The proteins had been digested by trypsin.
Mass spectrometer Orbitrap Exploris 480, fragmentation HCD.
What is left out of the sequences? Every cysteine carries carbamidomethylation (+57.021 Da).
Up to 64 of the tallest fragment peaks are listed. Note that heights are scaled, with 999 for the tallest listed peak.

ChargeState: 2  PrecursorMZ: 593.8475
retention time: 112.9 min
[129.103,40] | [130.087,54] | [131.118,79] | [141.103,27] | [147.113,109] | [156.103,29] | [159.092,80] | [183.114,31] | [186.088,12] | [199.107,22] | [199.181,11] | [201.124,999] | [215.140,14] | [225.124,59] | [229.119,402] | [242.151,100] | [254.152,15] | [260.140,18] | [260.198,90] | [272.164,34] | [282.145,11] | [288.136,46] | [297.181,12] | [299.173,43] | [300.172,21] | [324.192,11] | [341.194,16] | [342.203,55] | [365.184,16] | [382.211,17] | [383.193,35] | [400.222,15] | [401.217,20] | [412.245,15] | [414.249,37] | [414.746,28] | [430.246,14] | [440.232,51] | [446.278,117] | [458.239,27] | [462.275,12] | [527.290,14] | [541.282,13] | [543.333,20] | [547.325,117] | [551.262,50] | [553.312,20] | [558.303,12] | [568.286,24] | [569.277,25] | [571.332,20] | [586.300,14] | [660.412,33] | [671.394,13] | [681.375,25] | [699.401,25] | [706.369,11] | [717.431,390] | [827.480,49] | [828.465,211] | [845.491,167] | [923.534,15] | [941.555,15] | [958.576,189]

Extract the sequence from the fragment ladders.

The precursor at m/z 593.8475 with charge 2+ has a neutral mass of 1185.680 Da.

Reading from the C-terminal end, the y series starts at water plus a proton (19.018):
y1 147.113: +128.095 = K
y2 260.198: +113.085 = L/I
y3 446.278: +186.080 = W
y4 547.325: +101.047 = T
y5 660.412: +113.087 = L/I
y6 717.431: +57.019 = G
y7 845.491: +128.060 = Q
y8 958.576: +113.085 = L/I
Intact peptide (MH+) less the final y ion: 228.11 = perhaps D + L/I, or E + V, or M + P (order unknown)

b ladder from the N-terminus, baseline proton = 1.007:
b2 229.119: +228.112 = perhaps D + L/I, or E + V, or M + P (order unknown)
b3 342.203: +113.084 = L/I
b5 527.290: +185.087 = perhaps A + N, or G + Q (order unknown)

Combined: <gap 228.112>LQGLTWLK. These steps give only the mass of each gap. I and L are not distinguished.

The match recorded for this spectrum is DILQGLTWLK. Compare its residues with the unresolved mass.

- DI: calculated 228.111, observed 228.112
Total: 1185.676 Da calculated, 1185.680 Da from the precursor.

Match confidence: 99%
What each peak is:
201.124: a2
229.119: b2
717.431: y6
828.465: y7-NH3
958.576: y8
845.491: y7
446.278: y3
547.325: y4
147.113: y1
242.151: internal LQ
260.198: y2
159.092: Imm-W
342.203: b3
130.087: y1-NH3
827.480: y7-H2O
288.136: internal TW
299.173: internal LQG
129.103: y1-H2O
272.164: internal GLT
660.412: y5
458.239: internal GLTW
300.172: internal WL
401.217: internal LTW
260.140: internal TW-CO
941.555: y8-NH3
254.152: internal GLT-H2O
400.222: internal QGLT
215.140: internal LT
527.290: b5
186.088: internal QG
324.192: b3-H2O